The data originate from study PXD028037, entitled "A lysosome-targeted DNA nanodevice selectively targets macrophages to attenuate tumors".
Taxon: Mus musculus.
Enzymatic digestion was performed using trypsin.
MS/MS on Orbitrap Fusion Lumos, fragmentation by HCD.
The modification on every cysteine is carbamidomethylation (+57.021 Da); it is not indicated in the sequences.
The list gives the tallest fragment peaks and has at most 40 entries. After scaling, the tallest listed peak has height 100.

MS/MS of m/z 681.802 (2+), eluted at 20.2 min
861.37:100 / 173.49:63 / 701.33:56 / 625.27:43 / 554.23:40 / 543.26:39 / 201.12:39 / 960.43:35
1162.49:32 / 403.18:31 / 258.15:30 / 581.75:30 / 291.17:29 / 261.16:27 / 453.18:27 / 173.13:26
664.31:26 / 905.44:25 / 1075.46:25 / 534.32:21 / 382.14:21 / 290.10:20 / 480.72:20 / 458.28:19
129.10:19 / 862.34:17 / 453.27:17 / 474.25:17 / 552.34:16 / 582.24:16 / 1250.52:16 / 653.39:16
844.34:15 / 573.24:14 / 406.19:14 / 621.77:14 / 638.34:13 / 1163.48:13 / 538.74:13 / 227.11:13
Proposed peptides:
- LSSDVCSAHDGSK (0.99)
Mods: only the fixed ones
Elemental formula: C53H87N17O23S
Explained intensity: 55%
Backbone bonds with an ion: 9 of 12
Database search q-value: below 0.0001
Source protein: Cation-independent mannose-6-phosphate receptor (Igf2r, Q07113)
Residues: 1258-1270
Organism: Mus musculus
Neutral mass: 1361.589 Da
Matched peaks:
y1-H2O 129.10
a2 173.13
b2 201.12
SSD internal 290.10
y3 291.17
b4 403.18
y4 406.19
y9++ 480.72
y5 543.26
y11-NH3++ 573.24
y11++ 581.75
y12++ 625.27
y7 701.33
y8-NH3 844.34
y8 861.37
y9 960.43
y10 1075.46
y11 1162.49